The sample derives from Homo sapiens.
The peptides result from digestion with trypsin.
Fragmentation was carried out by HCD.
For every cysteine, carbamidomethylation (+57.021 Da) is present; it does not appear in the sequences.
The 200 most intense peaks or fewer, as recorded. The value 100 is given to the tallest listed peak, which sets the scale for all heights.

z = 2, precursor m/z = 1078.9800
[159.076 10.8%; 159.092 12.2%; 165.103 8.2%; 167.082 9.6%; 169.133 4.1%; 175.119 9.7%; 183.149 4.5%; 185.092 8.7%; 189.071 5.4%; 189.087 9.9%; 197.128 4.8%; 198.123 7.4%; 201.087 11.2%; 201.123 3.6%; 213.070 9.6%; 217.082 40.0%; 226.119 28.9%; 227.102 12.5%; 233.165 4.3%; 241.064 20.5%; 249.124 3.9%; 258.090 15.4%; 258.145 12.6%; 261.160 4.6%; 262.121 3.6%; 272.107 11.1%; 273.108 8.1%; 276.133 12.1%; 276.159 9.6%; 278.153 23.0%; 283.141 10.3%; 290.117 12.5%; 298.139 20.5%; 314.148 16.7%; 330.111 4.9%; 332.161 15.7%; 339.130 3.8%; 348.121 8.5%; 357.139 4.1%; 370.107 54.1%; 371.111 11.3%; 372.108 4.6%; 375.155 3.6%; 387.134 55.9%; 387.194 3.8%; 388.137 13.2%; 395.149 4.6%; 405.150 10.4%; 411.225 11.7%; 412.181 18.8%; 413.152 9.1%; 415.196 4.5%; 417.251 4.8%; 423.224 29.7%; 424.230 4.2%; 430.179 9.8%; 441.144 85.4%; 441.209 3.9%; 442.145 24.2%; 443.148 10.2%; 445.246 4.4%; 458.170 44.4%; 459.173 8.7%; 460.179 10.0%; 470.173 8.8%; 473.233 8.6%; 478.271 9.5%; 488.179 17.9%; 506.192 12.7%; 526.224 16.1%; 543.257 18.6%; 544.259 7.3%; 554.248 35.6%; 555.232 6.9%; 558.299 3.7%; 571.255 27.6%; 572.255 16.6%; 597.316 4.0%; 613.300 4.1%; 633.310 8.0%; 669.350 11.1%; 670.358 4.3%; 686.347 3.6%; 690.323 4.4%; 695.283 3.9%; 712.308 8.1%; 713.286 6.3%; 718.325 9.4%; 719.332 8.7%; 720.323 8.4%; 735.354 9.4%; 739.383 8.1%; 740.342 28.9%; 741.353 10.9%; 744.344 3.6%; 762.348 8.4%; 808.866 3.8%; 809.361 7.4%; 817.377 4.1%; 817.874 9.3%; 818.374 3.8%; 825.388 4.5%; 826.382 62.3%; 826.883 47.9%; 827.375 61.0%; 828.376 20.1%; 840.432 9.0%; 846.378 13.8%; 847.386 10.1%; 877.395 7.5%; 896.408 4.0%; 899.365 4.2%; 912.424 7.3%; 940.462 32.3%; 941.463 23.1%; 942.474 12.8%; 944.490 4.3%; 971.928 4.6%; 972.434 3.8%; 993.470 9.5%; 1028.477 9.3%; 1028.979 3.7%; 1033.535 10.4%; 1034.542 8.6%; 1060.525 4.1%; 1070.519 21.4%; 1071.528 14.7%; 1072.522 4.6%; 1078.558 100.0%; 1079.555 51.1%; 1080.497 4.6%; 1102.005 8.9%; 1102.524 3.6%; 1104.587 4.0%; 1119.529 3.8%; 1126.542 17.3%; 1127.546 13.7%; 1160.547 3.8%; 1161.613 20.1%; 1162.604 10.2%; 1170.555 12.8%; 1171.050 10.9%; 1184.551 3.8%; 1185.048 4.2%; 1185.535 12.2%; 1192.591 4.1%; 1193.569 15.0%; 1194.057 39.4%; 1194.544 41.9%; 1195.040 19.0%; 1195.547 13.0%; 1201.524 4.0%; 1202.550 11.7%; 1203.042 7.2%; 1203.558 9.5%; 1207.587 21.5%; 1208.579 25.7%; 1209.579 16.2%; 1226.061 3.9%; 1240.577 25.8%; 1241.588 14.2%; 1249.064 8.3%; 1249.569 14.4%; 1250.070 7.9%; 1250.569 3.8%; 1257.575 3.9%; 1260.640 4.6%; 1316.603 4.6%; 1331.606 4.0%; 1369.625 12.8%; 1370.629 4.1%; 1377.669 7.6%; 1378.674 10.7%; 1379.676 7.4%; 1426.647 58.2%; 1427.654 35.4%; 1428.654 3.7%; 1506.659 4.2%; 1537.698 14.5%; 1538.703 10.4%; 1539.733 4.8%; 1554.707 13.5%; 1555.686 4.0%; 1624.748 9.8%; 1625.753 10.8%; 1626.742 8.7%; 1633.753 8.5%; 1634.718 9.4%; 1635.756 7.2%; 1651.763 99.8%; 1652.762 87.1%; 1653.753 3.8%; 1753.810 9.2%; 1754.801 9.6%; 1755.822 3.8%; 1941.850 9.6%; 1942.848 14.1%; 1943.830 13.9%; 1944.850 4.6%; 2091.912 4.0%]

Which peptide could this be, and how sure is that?
* SEMGTPQGENWLSWMFEK: 99%

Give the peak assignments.
1651.763 y13, 1652.762 y13 isotope, 826.382 y13++, 827.375 y6, 1426.647 y11, 387.134 b4-H2O, 826.883 y13++ isotope, 217.082 b2, 1427.654 y11 isotope, 940.462 y7, 423.224 y3, 740.342 y5, 1240.577 y9, 941.463 y7 isotope, 828.376 y6 isotope, 412.181 internal-PQGE, 543.257 internal-ENWL, 488.179 b5-H2O, 1126.542 y8, 526.224 internal-PQGEN, 1241.588 y9 isotope, 1127.546 y8 isotope, 1554.707 y12, 388.137 b4-H2O isotope, 942.474 y7 2nd isotope, 1369.625 y10, 506.192 b5, 258.145 y2-H2O, 290.117 internal-MGT, 159.092 immonium W, 272.107 internal-MGT-H2O, 283.141 internal-PQG, 189.087 a2, 276.159 y2, 1634.718 y13-NH3, 817.874 y13-NH3++, 1633.753 y13-H2O, 348.121 b3, 712.308 internal-PQGENW, 809.361 y6-H2O, 544.259 internal-ENWL isotope, 713.286 b7-H2O, 330.111 b3-H2O, 424.230 y3 isotope, 899.365 b9-H2O, 1370.629 y10 isotope, 817.377 y13-H2O++, 896.408 y15-H2O++, 818.374 y13-NH3++ isotope, 1653.753 y13 2nd isotope, 1428.654 y11 2nd isotope